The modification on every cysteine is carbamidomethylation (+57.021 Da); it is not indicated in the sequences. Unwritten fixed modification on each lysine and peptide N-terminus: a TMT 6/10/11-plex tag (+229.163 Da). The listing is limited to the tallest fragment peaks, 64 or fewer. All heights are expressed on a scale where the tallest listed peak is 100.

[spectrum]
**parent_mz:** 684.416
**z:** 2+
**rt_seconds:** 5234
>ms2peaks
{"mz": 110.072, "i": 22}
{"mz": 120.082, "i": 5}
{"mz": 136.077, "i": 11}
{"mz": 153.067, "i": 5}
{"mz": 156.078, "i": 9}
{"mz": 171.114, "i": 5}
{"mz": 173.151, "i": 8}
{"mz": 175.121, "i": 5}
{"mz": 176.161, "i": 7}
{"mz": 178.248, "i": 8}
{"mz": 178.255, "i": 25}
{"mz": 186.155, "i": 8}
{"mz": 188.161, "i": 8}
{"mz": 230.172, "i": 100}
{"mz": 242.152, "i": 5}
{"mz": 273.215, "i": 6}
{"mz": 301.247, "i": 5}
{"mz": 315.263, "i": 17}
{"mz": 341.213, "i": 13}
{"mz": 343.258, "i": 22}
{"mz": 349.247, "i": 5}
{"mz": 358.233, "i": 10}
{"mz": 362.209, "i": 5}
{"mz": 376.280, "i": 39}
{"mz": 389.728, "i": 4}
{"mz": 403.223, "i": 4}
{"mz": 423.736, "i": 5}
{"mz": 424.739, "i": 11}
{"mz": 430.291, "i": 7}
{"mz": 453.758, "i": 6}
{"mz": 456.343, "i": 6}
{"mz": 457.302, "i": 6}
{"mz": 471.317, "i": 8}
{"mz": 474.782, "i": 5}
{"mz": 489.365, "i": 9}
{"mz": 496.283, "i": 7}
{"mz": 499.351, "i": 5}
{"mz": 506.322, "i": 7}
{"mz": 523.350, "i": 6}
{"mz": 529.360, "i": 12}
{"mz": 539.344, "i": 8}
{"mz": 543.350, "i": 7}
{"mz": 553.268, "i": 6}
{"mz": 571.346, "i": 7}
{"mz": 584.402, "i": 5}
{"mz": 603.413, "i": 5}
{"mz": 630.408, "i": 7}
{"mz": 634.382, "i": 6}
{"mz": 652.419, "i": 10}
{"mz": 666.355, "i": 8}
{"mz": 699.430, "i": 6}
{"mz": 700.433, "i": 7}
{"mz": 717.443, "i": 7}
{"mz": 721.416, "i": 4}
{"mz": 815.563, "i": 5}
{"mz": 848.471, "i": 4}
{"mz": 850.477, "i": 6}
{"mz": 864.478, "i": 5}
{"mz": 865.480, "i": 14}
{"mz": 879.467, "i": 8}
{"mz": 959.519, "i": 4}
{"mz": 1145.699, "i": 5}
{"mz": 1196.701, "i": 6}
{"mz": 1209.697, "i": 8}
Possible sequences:
1. CYLVNIK - secure
Mods: only the fixed ones; Formula: C57[13C]8H108N12[15N]2O15S; Explained intensity: 31%; Organism: Desulfitobacterium hafniense; Neutral mass: 1366.817 Da; Residues whose order the peaks leave open: C1-Y2
Assignments:
136.08,Y immonium
230.17,cleaved tag
362.21,a1
376.28,y1
489.37,y2
553.27,b2
603.41,y3
666.36,b3
815.56,y5
879.47,b5

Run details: The specimen is from Desulfitobacterium hafniense DCB-2. Conditions of this sample: strain: DCB-2; material: cells; extract: OFF-Gel peptide fraction; fraction: 12. Digestion protease: trypsin. Which instrument and fragmentation? Orbitrap Fusion Lumos and HCD.